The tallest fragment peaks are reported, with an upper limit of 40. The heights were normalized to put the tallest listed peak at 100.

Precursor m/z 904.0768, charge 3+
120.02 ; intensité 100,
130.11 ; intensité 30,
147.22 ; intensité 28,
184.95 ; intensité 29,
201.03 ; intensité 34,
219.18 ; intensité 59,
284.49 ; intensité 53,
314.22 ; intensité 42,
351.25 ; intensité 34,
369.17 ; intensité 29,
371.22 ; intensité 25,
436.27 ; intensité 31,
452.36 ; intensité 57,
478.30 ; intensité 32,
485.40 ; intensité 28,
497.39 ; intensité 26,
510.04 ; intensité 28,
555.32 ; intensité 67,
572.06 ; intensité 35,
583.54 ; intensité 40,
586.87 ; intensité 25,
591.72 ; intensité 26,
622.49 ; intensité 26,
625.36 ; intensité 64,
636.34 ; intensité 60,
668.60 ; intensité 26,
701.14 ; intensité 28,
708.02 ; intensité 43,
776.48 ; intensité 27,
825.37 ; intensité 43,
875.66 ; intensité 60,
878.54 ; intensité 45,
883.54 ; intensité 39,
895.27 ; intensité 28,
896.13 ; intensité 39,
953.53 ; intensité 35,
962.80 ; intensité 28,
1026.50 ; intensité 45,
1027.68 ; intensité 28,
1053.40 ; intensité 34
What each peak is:
  147.22 y1
  351.25 y3
  452.36 y4
  583.54 y5
  825.37 y7
  1026.50 y9
  219.18 b2
  478.30 b4
  625.36 b5
  1053.40 b9
  701.14 b12++
  130.11 y1-NH3
  120.02 immonium F
  1027.68 y9 iso1
ID: FAVC[Carbamidomethyl]FPNGC[Carbamidomethyl]FAEAGGVSNELMTGFK (0.90)
PTMs: carbamidomethylation on C4 and carbamidomethylation on C9; Elemental formula: C120H176N30O36S3; Precursor mass error: +2.2 ppm; Backbone bonds with an ion: 11 of 24; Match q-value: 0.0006; From protein: Invasion-associated locus B family protein (BK022_24090, A0A1S1P127); Residues: 159-183; Species: Methylorubrum extorquens; Precursor neutral mass: 2709.209 Da

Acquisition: The sample was obtained from Methylorubrum extorquens PA1. The sample: strain: PA1; material: bacterial cells. Protein cleavage by trypsin. Instrument and fragmentation method: Orbitrap Fusion, HCD. Fragment m/z values are accurate only to about 0.5.